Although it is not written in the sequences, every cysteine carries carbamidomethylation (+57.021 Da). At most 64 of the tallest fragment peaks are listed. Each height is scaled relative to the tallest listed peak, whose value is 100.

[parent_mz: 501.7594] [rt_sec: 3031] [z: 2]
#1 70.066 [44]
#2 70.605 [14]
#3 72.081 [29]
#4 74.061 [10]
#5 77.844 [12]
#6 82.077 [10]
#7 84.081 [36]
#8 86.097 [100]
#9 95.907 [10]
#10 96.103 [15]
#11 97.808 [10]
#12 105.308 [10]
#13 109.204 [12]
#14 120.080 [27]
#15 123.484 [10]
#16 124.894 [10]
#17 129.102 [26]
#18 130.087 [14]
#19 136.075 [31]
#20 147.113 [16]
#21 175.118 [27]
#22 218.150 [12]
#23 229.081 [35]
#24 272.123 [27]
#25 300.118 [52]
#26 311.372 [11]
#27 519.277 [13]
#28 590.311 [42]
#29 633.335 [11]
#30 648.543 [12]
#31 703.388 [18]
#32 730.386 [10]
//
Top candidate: (+42.01)-ADAIAEATAK (confidence 99%)
PTMs: acetylation on the N-terminus; Molecular formula: C42H71N11O17; Matched intensity: 52%; Backbone bonds with an ion: 6 of 9; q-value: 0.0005; Observed mass: 1001.504 Da; Order taken from the database: A1-D2, E6-T8
Fragment annotation: {"imm(K-NH3)": 84.081, "imm(L/I)": 86.097, "y1-H2O+": 129.102, "y1-NH3+": 130.087, "y1+": 147.113, "y2+": 218.150, "b2+": 229.081, "a3+": 272.123, "b3+": 300.118, "y5+": 519.277, "y6+": 590.311}

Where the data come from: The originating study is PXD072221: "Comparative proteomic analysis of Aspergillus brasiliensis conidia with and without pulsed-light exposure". Sample from Aspergillus brasiliensis CBS 101740. Sample conditions: strain: CBS 101740; material: conidia; treatment: pulsed light; dose: 1.24 J/cm2. For digestion, trypsin was used. Acquisition was done on Q Exactive HF.